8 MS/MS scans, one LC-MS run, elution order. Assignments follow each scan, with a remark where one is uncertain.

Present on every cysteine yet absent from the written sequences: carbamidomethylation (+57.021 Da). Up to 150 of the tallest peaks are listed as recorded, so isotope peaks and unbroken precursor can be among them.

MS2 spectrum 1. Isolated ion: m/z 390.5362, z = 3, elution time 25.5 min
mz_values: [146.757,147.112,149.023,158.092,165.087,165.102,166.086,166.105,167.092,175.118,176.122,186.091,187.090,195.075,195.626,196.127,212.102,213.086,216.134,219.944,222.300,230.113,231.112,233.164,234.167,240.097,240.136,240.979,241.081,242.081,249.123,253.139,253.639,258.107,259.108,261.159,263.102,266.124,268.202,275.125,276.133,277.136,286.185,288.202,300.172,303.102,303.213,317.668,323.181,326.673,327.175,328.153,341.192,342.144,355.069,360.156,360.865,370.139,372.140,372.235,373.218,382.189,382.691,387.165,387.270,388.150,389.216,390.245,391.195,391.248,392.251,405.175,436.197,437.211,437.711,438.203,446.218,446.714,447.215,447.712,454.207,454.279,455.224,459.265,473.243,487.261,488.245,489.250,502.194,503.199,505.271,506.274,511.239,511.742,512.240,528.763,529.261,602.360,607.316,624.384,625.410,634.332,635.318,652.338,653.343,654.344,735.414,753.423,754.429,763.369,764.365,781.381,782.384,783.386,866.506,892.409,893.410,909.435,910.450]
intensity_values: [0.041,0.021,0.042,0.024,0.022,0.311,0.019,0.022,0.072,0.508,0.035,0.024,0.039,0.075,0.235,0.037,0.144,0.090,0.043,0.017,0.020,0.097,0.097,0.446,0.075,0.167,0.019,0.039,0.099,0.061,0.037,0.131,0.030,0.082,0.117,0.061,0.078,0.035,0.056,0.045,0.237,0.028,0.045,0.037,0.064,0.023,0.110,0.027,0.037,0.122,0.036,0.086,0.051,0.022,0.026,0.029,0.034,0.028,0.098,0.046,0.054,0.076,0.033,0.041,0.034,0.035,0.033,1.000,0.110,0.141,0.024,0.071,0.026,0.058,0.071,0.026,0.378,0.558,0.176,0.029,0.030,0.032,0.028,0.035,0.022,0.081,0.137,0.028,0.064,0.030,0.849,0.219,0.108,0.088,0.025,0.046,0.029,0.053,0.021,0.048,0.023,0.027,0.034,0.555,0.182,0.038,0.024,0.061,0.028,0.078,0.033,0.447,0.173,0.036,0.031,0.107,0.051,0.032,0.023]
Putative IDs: {"LFQEFDSKR": 0.99}
Marked peaks:
ion	m/z
y1-NH3+	158.092
y1+	175.118
y1+ 13C	176.122
y3++	195.626
y3++ 13C	196.127
internal SK	216.134
internal QE-CO	230.113
a2+	233.164
a2+ 13C	234.167
internal QE-H2O	240.097
y4++	253.139
y4++ 13C	253.639
internal QE	258.107
b2+	261.159
internal FD	263.102
internal FQ	276.133
internal FQ 13C	277.136
y2-NH3+	286.185
y2+	303.213
y5-H2O++	317.668
y5++	326.673
y5++ 13C	327.175
y3-H2O+	372.235
y3-NH3+	373.218
y6-H2O++	382.189
y6-H2O++ 13C	382.691
internal FQE-H2O	387.165
internal FQE	405.175
y7-H2O++	446.218
y7-NH3++	446.714
y7-NH3++ 13C	447.215
y7-NH3++ 13C2	447.712
y7++	455.224
y4-H2O+	487.261
y4-NH3+	488.245
y4-NH3+ 13C	489.250
y4+	505.271
y4+ 13C	506.274
y5-H2O+	634.332
y5-NH3+	635.318
y5+	652.338
y5+ 13C	653.343
y5+ 13C2	654.344
y6-H2O+	763.369
y6+	781.381
y6+ 13C	782.384
y6+ 13C2	783.386
y7-NH3+	892.409
y7-NH3+ 13C	893.410
y7+	909.435

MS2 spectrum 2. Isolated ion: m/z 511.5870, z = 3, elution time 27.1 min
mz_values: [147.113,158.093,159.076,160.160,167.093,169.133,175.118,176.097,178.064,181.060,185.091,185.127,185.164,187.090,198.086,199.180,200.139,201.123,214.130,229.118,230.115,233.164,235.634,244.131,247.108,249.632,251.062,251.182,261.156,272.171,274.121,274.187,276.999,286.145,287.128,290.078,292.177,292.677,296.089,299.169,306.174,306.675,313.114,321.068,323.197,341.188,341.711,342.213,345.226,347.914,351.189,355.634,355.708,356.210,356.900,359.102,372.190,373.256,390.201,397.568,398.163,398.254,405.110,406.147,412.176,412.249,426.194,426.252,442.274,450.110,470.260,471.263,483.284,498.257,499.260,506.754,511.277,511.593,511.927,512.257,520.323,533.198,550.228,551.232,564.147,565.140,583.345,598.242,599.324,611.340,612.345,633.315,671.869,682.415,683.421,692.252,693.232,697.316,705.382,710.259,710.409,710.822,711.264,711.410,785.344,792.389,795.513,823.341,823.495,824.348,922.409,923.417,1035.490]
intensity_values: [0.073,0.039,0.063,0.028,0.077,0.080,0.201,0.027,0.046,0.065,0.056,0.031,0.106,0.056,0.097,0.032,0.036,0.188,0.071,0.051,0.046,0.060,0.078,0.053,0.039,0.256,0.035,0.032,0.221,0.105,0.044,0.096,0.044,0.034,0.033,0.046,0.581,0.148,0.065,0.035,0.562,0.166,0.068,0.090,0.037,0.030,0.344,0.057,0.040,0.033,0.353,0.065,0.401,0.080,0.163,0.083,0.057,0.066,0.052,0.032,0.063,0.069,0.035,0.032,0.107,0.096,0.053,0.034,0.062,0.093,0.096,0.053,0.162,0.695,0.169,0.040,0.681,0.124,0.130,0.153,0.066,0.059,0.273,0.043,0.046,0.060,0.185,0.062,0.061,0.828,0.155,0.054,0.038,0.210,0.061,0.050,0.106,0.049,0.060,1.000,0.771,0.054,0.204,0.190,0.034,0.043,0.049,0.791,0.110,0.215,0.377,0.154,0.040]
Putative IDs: {"GRHFLVICCENK": 0.99}
Marked peaks:
ion	m/z
y1+	147.113
b3-H2O++	167.093
b3++	176.097
y3-NH3++	187.090
b2+	214.130
y2-NH3+	244.131
b4++	249.632
y2+	261.156
internal IC	274.121
internal CE	290.078
b5++	306.174
b5++ 13C	306.675
internal CC	321.068
a3+	323.197
b3+	351.189
y5++	355.634
b6++	355.708
b6++ 13C	356.210
y3-H2O+	372.190
y3+	390.201
y6++	412.176
b7++	412.249
internal CCE	450.110
a4+	470.260
a4+ 13C	471.263
b4+	498.257
b4+ 13C	499.260
y4-NH3+	533.198
y4+	550.228
y4+ 13C	551.232
a5+	583.345
b5+	611.340
b5+ 13C	612.345
a6+	682.415
a6+ 13C	683.421
y5-H2O+	692.252
y5-NH3+	693.232
y5+	710.259
b6+	710.409
y5+ 13C	711.264
b6+ 13C	711.410
y6+	823.341
b7+	823.495
y6+ 13C	824.348
y7+	922.409
y7+ 13C	923.417
y8+	1035.490

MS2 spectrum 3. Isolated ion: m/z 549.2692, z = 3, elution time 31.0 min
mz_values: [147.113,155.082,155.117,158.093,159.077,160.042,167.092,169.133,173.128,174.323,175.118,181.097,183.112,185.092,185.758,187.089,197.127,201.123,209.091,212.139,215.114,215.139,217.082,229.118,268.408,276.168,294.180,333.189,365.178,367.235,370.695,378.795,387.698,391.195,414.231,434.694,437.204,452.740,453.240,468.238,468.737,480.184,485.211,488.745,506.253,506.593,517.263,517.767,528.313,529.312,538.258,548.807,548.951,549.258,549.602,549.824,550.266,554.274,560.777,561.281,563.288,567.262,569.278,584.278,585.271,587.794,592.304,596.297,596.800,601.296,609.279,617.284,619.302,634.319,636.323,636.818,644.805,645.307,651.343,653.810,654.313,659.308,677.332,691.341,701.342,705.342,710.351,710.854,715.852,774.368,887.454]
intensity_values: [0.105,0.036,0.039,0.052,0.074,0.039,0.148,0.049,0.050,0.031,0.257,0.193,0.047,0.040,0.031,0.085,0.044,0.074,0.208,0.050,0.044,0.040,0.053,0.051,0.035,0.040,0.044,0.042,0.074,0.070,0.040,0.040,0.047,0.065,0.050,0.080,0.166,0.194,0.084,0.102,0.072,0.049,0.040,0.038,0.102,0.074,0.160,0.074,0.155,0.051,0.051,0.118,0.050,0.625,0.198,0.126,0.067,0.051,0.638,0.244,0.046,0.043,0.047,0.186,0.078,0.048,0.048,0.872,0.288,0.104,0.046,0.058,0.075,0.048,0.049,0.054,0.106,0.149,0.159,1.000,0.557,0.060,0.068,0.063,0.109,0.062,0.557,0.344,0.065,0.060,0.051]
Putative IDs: {"EPLDASEFRPQNSR": 0.99}
Marked peaks:
ion	m/z
y1-NH3+	158.093
internal AS	159.077
y1+	175.118
internal LD-CO	201.123
b2-H2O+	209.091
internal SE	217.082
internal LD	229.118
y6-NH3++	370.695
b4-H2O+	437.204
y7++	452.740
y7++ 13C	453.240
y13+++	506.253
y8++	517.263
y8++ 13C	517.767
y9++	560.777
y9++ 13C	561.281
y5-NH3+	584.278
y10++	596.297
y10++ 13C	596.800
y11-H2O++	644.805
y11-H2O++ 13C	645.307
y11++	653.810
y11++ 13C	654.313
y12-H2O++	701.342
y12++	710.351
y12++ 13C	710.854
y7-NH3+	887.454

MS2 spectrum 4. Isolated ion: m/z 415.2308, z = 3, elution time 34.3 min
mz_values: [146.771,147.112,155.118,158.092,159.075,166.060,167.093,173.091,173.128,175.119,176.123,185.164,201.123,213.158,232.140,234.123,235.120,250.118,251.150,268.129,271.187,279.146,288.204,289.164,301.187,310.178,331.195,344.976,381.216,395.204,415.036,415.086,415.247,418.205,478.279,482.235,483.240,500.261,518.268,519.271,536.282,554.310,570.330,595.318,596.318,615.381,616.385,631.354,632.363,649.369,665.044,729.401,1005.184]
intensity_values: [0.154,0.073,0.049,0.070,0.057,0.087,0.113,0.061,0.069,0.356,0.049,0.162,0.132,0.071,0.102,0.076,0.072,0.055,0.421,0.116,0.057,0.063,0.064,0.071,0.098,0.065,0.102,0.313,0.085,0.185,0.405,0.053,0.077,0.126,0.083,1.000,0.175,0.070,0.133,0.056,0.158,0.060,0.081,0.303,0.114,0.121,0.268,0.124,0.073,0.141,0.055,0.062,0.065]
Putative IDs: {"IHPTSIISGYR": 0.95}
Marked peaks:
ion	m/z
y1-NH3+	158.092
internal SI-CO	173.128
y1+	175.119
y1+ 13C	176.123
internal SI	201.123
internal HP	235.120
b2+	251.150
y3+	395.204
y4+	482.235
y4+ 13C	483.240
b5-H2O+	518.268
b5-H2O+ 13C	519.271
b5+	536.282
y5+	595.318
y5+ 13C	596.318
b6-H2O+	631.354
b6-H2O+ 13C	632.363
b6+	649.369

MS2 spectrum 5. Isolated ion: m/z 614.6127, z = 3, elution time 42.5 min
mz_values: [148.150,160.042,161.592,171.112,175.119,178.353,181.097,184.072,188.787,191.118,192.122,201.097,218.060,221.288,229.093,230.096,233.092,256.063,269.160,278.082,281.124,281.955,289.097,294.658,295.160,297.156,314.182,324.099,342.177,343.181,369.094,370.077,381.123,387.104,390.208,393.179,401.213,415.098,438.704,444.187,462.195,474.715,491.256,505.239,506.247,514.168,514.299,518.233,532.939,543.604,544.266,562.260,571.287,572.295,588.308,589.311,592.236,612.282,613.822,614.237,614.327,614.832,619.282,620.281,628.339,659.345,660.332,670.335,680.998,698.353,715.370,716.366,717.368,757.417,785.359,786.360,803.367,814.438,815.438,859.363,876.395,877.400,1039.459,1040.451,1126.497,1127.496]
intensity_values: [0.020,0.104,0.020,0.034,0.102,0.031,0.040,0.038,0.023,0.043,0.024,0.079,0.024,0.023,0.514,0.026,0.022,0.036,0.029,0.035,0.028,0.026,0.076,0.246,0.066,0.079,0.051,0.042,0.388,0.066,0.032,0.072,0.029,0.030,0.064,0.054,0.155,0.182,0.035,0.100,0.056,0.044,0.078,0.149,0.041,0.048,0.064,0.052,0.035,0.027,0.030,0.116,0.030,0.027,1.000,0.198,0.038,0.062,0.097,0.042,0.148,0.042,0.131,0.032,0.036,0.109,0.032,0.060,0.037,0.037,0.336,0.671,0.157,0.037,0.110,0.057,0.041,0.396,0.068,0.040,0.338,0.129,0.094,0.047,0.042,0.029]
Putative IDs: no confident match

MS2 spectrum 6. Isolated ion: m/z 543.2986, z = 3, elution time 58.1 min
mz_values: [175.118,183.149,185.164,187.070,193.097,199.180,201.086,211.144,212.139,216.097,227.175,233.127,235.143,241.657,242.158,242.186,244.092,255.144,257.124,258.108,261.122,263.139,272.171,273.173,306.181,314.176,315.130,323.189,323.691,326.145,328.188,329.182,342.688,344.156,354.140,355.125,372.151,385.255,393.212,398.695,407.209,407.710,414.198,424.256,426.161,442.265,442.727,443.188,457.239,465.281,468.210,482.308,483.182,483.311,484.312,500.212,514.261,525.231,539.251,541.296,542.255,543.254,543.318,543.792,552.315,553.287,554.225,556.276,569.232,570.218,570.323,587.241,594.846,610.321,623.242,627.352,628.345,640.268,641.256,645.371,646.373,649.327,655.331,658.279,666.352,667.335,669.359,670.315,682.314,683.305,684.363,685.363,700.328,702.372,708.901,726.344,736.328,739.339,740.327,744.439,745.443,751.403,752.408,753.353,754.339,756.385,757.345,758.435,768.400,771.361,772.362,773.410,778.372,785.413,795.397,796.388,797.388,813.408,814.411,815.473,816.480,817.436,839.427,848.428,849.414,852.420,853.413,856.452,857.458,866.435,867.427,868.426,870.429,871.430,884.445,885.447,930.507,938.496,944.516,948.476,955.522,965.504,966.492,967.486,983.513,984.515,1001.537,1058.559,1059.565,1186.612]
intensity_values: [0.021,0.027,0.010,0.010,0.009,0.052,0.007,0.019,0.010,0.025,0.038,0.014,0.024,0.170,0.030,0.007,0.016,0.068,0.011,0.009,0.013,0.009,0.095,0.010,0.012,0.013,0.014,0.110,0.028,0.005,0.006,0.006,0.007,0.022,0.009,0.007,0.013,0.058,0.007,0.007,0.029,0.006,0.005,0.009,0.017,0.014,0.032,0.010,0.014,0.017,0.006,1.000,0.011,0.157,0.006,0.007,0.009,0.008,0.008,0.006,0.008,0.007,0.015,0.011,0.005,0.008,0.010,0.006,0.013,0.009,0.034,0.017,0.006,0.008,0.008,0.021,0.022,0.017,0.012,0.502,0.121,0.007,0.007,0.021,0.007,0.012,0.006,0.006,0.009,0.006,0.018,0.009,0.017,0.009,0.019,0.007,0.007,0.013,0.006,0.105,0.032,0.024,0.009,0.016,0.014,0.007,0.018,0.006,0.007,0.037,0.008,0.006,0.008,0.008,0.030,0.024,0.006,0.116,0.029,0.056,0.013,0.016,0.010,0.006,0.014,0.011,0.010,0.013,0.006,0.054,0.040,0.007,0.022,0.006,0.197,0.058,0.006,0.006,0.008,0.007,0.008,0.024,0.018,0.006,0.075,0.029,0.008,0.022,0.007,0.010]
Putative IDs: {"ILSQQGGEAVYPLPR": 0.99}
Marked peaks:
ion	m/z
y1+	175.118
internal PL-CO	183.149
internal GE	187.070
a2+	199.180
internal EA	201.086
internal PL	211.144
internal SQ	216.097
b2+	227.175
internal YP-CO	233.127
internal VY-CO	235.143
y4++	241.657
y4++ 13C	242.158
internal GGE	244.092
y2-NH3+	255.144
internal QQ	257.124
internal GEA	258.108
internal YP	261.122
internal VY	263.139
y2+	272.171
y2+ 13C	273.173
internal GGEA	315.130
y5++	323.189
y5++ 13C	323.691
internal SQQ-H2O	326.145
internal LSQ	329.182
internal SQQ	344.156
internal QGGE	372.151
y3+	385.255
b4-H2O+	424.256
b4+	442.265
internal LSQQ	457.239
y4-NH3+	465.281
y4+	482.308
y4+ 13C	483.311
y4+ 13C2	484.312
b5-H2O+	552.315
b5+	570.323
b6-NH3+	610.321
y5-NH3+	628.345
y5+	645.371
y5+ 13C	646.373
y12-NH3++	649.327
b7-H2O+	666.352
b7-NH3+	667.335
b7+	684.363
b7+ 13C	685.363
y6+	744.439
y6+ 13C	745.443
a8+	785.413
b8-H2O+	795.397
b8-NH3+	796.388
b8-NH3+ 13C	797.388
b8+	813.408
b8+ 13C	814.411
y7+	815.473
y7+ 13C	816.480
a9+	856.452
a9+ 13C	857.458
b9-H2O+	866.435
b9-NH3+	867.427
b9-NH3+ 13C	868.426
b9+	884.445
b9+ 13C	885.447
y8+	944.516
a10+	955.522
b10-H2O+	965.504
b10-NH3+	966.492
b10+	983.513
b10+ 13C	984.515
y9+	1001.537
y10+	1058.559
y10+ 13C	1059.565
y11+	1186.612

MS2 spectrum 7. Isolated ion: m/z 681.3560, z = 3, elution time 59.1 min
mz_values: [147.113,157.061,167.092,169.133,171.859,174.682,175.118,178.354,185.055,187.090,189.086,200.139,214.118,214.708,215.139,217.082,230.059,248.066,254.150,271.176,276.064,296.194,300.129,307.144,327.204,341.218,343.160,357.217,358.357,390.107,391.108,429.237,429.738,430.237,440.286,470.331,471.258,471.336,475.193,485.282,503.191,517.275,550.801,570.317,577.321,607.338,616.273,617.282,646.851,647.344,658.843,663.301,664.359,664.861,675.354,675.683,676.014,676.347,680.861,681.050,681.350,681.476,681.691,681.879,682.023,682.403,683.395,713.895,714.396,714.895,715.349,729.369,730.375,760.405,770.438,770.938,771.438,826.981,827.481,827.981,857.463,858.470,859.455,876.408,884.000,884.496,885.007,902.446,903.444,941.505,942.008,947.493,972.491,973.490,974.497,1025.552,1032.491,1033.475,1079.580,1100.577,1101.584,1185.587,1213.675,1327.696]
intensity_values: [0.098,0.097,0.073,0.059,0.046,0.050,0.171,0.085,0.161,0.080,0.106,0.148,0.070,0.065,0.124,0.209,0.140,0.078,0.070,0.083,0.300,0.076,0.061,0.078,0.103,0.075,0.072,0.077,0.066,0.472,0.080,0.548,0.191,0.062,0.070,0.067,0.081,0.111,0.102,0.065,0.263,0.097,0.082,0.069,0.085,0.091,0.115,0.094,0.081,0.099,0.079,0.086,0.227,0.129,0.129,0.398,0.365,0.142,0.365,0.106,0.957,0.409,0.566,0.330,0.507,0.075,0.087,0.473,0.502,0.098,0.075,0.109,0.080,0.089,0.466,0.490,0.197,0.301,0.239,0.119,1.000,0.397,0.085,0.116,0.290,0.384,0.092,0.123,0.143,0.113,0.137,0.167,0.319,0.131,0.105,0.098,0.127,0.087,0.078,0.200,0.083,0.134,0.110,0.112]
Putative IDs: {"CDNLLVNLKDPSRPICK": 0.99}
Marked peaks:
ion	m/z
y1+	147.113
internal VN	214.118
a2+	248.066
b2+	276.064
y2+	307.144
internal LVN	327.204
internal NLL	341.218
internal DNL	343.160
b3+	390.107
b3+ 13C	391.108
y7++	429.237
y7++ 13C	429.738
y7++ 13C2	430.237
internal NLLV	440.286
internal NLKD	471.258
a4+	475.193
b4+	503.191
y4+	517.275
y9++	550.801
y10++	607.338
b5+	616.273
b5+ 13C	617.282
y11++	664.359
y11++ 13C	664.861
p-H2O+++	675.354
p-NH3+++	675.683
p-NH3+++ 13C	676.014
p-NH3+++ 13C2	676.347
p+++	681.350
p+++ 13C	681.691
p+++ 13C2	682.023
y12++	713.895
y12++ 13C	714.396
y12++ 13C2	714.895
b6+	715.349
y6+	760.405
y13++	770.438
y13++ 13C	770.938
y13++ 13C2	771.438
y14++	826.981
y14++ 13C	827.481
y14++ 13C2	827.981
y7+	857.463
y7+ 13C	858.470
b15-H2O++	859.455
y15++	884.000
y15++ 13C	884.496
y16++	941.505
y16++ 13C	942.008
y8+	972.491
y8+ 13C	973.490
y8+ 13C2	974.497
y9+	1100.577
y9+ 13C	1101.584
b10+	1185.587
y10+	1213.675
y11+	1327.696

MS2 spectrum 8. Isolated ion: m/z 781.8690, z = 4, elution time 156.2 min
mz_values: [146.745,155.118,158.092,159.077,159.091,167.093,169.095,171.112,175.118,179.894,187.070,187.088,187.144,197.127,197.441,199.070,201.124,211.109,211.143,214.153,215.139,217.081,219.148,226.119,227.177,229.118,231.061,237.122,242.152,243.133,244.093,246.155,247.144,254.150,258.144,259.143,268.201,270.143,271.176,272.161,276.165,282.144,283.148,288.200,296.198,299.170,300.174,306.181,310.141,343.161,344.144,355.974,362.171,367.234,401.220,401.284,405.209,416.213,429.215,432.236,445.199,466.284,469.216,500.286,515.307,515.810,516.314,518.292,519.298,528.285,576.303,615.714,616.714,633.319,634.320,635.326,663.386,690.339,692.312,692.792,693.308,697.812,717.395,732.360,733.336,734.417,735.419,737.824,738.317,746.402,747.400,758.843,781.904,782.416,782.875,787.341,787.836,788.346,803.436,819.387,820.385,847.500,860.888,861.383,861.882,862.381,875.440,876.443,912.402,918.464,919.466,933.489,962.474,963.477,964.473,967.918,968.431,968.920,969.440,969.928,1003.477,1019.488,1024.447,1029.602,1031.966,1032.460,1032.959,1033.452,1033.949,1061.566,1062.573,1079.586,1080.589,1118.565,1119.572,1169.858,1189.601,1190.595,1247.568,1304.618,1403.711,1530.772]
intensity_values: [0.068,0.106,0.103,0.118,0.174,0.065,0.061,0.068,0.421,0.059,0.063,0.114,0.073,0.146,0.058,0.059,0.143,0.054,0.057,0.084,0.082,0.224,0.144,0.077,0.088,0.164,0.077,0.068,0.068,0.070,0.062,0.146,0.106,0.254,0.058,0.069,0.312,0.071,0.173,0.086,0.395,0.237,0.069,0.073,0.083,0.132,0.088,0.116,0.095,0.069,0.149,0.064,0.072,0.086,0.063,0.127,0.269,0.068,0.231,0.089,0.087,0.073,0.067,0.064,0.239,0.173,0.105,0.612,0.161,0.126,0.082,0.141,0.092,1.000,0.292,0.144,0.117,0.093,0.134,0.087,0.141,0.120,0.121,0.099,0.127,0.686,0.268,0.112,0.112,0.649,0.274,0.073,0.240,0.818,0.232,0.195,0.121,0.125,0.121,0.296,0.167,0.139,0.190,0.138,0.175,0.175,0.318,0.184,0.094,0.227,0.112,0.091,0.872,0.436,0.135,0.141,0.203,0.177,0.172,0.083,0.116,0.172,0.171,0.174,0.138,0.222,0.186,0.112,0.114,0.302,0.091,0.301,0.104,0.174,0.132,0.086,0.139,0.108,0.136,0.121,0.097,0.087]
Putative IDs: no confident match

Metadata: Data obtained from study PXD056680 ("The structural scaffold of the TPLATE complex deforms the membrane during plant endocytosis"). Organism(s): Arabidopsis thaliana. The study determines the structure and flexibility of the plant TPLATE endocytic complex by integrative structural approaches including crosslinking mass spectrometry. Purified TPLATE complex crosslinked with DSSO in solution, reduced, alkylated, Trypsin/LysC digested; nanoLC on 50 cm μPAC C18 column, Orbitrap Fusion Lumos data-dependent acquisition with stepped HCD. Cleavage enzyme: trypsin.